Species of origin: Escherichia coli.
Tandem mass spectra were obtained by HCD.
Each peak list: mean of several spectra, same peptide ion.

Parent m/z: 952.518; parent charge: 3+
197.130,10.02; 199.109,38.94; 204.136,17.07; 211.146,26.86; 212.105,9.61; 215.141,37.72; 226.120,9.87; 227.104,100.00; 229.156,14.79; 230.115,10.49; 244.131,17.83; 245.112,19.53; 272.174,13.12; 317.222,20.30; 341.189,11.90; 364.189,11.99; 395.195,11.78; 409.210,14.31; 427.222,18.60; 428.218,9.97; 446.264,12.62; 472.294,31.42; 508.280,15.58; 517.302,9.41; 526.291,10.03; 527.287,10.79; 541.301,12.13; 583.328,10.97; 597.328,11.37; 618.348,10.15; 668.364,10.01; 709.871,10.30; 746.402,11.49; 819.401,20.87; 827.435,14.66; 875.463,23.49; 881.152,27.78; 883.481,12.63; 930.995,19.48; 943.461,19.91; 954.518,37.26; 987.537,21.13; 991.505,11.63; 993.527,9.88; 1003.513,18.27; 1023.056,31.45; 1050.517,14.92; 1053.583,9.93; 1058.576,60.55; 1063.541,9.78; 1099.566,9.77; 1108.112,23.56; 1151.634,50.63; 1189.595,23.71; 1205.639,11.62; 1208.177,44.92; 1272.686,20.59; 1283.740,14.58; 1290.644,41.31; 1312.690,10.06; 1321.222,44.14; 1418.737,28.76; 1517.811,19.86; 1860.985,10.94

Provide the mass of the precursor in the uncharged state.
From (m/z − 1.00728) × 3 we get 2854.532 Da.

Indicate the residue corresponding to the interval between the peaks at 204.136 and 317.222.
For a gap of 113.086, the match is leucine or isoleucine (L/I), with residue mass 113.084.

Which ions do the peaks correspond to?
227.104 is int. PE, 1058.576 is y19^2, 1151.634 is y21^2, 1208.177 is y22^2, 1321.222 is y24^2, 1290.644 is y11, 199.109 is int. PE-28, 215.141 is b2, 1023.056 is y18^2, 1418.737 is y12, 881.152 is y24^3, 211.146 is int. LP, 1189.595 is y10, 1108.112 is y20^2, 987.537 is y17^2, 1272.686 is y23^2, 317.222 is y3, 1517.811 is y13, 930.995 is y16^2, 427.222 is int. PELS, 1003.513 is y9, 204.136 is y2, 446.264 is y4, 746.402 is y7, 597.328 is int. PELSVA, 1860.985 is y16, 230.115 is int. QT, 709.871 is y12^2, 618.348 is y6, 526.291 is int. PELSV, 197.130 is b2-18, 428.218 is int. PELS 13C, 212.105 is int. QT-18, 517.302 is y5

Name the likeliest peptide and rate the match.
TLPELSVAALTEIVKTWQEQTAELGK (99%)